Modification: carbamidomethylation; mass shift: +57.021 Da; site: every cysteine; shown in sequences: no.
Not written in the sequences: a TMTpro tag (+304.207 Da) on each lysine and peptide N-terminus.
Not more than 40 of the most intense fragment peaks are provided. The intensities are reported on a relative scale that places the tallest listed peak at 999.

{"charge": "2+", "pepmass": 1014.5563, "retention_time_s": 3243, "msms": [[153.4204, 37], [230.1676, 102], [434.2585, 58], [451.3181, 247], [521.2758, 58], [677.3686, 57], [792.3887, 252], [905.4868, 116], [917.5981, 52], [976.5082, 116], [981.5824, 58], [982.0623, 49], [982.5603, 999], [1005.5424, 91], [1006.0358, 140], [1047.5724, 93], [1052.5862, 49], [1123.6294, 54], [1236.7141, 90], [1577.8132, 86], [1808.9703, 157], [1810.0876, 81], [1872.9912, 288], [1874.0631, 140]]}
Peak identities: 451.3181 = y1+ +K, 981.5824 = y6+, 1123.6294 = y8+ +AA, 1236.7141 = y9+ +I, 434.2585 = b1+ +E, 677.3686 = b4+ +SGV, 905.4868 = b6+ +DI, 976.5082 = b7+ +A, 1047.5724 = b8+ +A, 1577.8132 = b13+, 982.5603 = parent-CH4SO++, 1006.0358 = parent-NH3++
Peptide matches:
* ESGVDIAAGNM(ox)LVK: 99%
Error: -11.7 ppm | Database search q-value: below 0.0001 | Residues whose order the peaks leave open: S2-V4, G9-V13

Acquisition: Species in the dataset: Homo sapiens and Bos taurus. Sample details: strain: Expi293; material: cell line tryptic peptides; treatment: Tris quench. Proteolysis was carried out with trypsin. The peptide ions were fragmented by HCD; the mass spectrometer was Orbitrap Ascend.